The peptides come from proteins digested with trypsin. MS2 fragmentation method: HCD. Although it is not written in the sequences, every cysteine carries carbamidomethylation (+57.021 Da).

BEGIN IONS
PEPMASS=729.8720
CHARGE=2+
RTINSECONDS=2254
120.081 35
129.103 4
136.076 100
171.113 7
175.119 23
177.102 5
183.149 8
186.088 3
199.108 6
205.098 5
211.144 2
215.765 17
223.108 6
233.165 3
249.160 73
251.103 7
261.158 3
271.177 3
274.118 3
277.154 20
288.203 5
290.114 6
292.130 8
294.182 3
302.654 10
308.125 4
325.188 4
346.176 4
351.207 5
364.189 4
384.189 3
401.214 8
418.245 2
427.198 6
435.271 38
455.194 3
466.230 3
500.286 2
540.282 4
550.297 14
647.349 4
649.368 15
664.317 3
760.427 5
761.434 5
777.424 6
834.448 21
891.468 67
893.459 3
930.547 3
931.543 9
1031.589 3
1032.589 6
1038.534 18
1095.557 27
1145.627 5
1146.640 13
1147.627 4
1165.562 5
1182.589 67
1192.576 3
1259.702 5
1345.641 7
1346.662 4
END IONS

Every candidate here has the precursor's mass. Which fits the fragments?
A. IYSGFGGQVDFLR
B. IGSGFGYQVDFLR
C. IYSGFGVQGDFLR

The answer is A, IYSGFGGQVDFLR. Ion matches (b and y): 14 for A, 8 for B and 12 for C.

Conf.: 0.99
Fragment assignments:
| m/z | ion |
|---|---|
| 175.119 | y_1 |
| 288.203 | y_2 |
| 435.271 | y_3 |
| 550.297 | y_4 |
| 649.368 | y_5 |
| 777.424 | y_6 |
| 834.448 | y_7 |
| 891.468 | y_8 |
| 1038.534 | y_9 |
| 1095.557 | y_10 |
| 1182.589 | y_11 |
| 1345.641 | y_12 |
| 277.154 | b_2 |
| 364.189 | b_3 |
| 271.177 | y_2-NH3 |
| 418.245 | y_3-NH3 |
| 1165.562 | y_11-NH3 |
| 346.176 | b_3-H2O |
| 249.160 | a_2 |
| 177.102 | internal-GF-CO |
| 186.088 | internal-GQ |
| 205.098 | internal-GF |
| 223.108 | internal-YS-CO |
| 233.165 | internal-FL-CO |
| 251.103 | internal-YS |
| 261.158 | internal-FL |
| 274.118 | internal-SGF-H2O |
| 290.114 | internal-YSG-H2O |
| 292.130 | internal-SGF |
| 308.125 | internal-YSG |
| 455.194 | internal-YSGF |
| 120.081 | imm(F) |
| 136.076 | imm(Y) |
Another precursor seems to contribute: TPINTGILFVPER (2+), giving b_2 199.108, y_3 401.214, y_5 647.349, y_9 1031.589, y_10 1145.627